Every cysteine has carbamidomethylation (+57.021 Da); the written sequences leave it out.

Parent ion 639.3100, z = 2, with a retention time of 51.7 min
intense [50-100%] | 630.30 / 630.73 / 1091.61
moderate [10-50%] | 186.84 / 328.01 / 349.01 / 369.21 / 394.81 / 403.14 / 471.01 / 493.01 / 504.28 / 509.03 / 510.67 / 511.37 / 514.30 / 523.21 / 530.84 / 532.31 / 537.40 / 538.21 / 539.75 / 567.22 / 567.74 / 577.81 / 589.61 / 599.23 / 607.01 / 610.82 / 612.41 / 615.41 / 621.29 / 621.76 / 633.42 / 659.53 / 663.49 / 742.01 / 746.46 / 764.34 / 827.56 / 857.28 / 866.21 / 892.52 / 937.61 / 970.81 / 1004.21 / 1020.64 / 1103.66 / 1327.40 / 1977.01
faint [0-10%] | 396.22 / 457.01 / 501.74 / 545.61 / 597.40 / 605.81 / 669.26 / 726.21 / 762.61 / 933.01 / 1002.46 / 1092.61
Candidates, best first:
1) SVAQQTMEEVR, probability 99%
Modified residues: none; Chemical formula: C51H88N16O20S; Theoretical neutral mass: 1276.6082 Da; Precursor error: -2.1 ppm; Source protein: Tryptophan--tRNA ligase (trpS, A0A975BRV1); Protein's organism: Desulfonema magnum; Neutral mass: 1276.605 Da; Stretches of unproven order: S1-V2, E9-V10
Peak assignments:
630.30: p-H2O 2+
1091.61: y9
892.52: y7
1103.66: b10
514.30: b5
663.49: y5
615.41: b6
537.40: y9-H2O 2+
403.14: y3
764.34: y6
746.46: b7
1020.64: y8
532.31: y4
369.21: b4-NH3
1002.46: y8-H2O
597.40: b6-H2O
1092.61: y9 13C

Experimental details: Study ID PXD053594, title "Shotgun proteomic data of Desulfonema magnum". Taxonomy: Desulfonema magnum str. Montpellier. The sample: material: cells; medium: 4-hydroxybenzoate; extract: whole-cell lysate, in-solution tryptic digest (shotgun). The proteins were cleaved with trypsin. The instrument in this experiment was Bruker Daltonics amaZon series. Fragment masses are of low resolution, good to about 0.5 m/z.